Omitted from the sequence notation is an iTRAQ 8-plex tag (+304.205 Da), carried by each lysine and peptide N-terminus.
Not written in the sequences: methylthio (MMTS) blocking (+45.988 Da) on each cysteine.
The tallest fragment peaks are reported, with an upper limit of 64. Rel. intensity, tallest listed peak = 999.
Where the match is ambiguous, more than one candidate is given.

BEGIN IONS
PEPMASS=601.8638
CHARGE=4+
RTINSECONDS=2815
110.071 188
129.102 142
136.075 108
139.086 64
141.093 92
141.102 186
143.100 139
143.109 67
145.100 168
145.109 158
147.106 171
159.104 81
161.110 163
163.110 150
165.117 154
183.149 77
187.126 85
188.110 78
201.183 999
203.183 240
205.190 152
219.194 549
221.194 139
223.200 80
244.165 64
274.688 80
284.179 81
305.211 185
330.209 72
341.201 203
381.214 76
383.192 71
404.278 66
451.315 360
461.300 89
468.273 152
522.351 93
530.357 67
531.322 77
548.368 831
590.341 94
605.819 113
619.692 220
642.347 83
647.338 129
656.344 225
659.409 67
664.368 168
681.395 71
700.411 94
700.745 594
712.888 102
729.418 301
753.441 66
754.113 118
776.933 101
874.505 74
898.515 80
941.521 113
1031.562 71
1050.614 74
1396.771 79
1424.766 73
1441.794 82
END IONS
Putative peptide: YGRPLLGCTIKPK
ID confidence: almost certain
PTMs: only the fixed ones | Calculated monoisotopic mass: 2403.4262 Da | Observed mass: 2403.426 Da | Order not fixed by the main ion series: G2-R3, P4-G7
What each peak is:
451.315: y1
548.368: y2
274.688: y2++
468.273: b1
681.395: b3
341.201: b3++
531.322: b7++
605.819: b8++
656.344: b9++
1424.766: b10
712.888: b10++
619.692: b11+++
530.357: y2-H2O
664.368: b3-NH3
381.214: b4-NH3++
874.505: b5-NH3
647.338: b9-H2O++
1396.771: a10
136.075: imm(Y)
305.211: cleaved tag

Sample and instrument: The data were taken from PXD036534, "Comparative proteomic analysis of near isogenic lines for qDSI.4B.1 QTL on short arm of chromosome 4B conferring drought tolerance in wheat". The material is from Triticum aestivum. The sample: strain: near-isogenic line pair qDSI.4B.1-8; material: flag leaf; time: 7 days after anthesis; fraction: 8. The sample was digested using trypsin. Analysis was carried out on Q Exactive HF.